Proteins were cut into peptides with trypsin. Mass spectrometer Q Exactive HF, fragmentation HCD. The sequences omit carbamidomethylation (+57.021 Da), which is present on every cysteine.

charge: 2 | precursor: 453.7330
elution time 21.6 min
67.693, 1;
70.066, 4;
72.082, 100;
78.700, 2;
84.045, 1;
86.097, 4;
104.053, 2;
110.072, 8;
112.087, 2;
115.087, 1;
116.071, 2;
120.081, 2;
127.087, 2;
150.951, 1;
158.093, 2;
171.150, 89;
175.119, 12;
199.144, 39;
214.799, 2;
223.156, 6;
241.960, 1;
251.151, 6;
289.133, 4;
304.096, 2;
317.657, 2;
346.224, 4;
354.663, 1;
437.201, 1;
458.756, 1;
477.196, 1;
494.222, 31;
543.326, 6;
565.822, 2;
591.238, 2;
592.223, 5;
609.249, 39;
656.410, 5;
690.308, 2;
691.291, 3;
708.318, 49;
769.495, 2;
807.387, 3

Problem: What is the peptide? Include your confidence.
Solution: VVVN(+0.98)GMMR (prob. 0.99)

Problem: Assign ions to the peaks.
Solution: y1 175.12 | y3 437.20 | y4 494.22 | y5 609.25 | y6 708.32 | y6 2+ 354.66 | y7 807.39 | b2 199.14 | y1-NH3 158.09 | y2-NH3 289.13 | y4-NH3 477.20 | y5-NH3 592.22 | y6-NH3 691.29 | a2 171.15 | internal N(+0.98)GM 304.10 | V immonium 72.08 | M immonium 104.05 | R-NH3 immonium 112.09

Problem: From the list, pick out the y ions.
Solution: y1, y3, y4, y5, y6 and y7.

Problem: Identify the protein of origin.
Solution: Toluene efflux pump periplasmic linker protein TtgA (ttgA, A0A0S4KRY5), residues 356 to 363.

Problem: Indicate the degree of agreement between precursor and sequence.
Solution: The theoretical value, m/z 453.7304, yields a relative error of +5.7 ppm.

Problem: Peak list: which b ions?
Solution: b2.